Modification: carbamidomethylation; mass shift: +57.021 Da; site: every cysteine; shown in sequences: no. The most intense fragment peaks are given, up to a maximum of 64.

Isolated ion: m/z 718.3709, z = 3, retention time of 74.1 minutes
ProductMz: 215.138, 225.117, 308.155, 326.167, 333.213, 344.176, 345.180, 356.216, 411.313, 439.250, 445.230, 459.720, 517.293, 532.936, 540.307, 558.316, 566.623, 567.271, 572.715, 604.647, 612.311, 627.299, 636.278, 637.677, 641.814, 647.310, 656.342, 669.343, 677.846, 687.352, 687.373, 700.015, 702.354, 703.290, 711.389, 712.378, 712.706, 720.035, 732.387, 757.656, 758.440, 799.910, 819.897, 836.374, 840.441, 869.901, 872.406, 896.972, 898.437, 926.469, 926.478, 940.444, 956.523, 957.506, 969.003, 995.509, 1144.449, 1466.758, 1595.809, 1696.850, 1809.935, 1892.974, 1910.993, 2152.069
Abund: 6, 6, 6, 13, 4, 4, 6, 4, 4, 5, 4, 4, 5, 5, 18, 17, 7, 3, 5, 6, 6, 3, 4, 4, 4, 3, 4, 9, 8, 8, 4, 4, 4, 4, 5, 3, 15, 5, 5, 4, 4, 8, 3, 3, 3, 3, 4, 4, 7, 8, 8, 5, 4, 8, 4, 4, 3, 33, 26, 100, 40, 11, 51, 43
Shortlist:
1. ELTITEIANEIGHSQPSVSK (confidence 99%)
Formula: C92H153N25O34
Mass error: -4.8 ppm
Explained intensity: 64%
Cleavages seen: 10 of 19
Protein: Transcriptional regulator, MarR family with acetyltransferase activity (SAMN05444388_10775, A0A1M5QMD6)
Position in protein: 54-73
Observed mass: 2152.091 Da
Ions assigned:
333.21 y3 +VSK
517.29 y5 +PS
732.39 y7 +SQ
926.47 y9 +GH
641.81 y12++ +NEI
1466.76 y14 +IA
1595.81 y15 +E
1696.85 y16 +T
1809.94 y17 +I
1910.99 y18 +T
344.18 b3 +ELT
558.32 b5 +IT
687.35 b6 +E
896.97 y17-NH3++
1892.97 y18-H2O
326.17 b3-H2O
439.25 b4-H2O
540.31 b5-H2O
669.34 b6-H2O
702.35 b13-H2O++
995.51 b19-NH3++
215.14 a2
712.38 p-H2O+++
712.71 p-NH3+++
445.23 internal-TITE

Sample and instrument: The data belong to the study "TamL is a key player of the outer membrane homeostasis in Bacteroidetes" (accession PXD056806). The specimen is from Flavobacterium johnsoniae. Proteolytic enzyme: trypsin. Acquired on timsTOF Pro.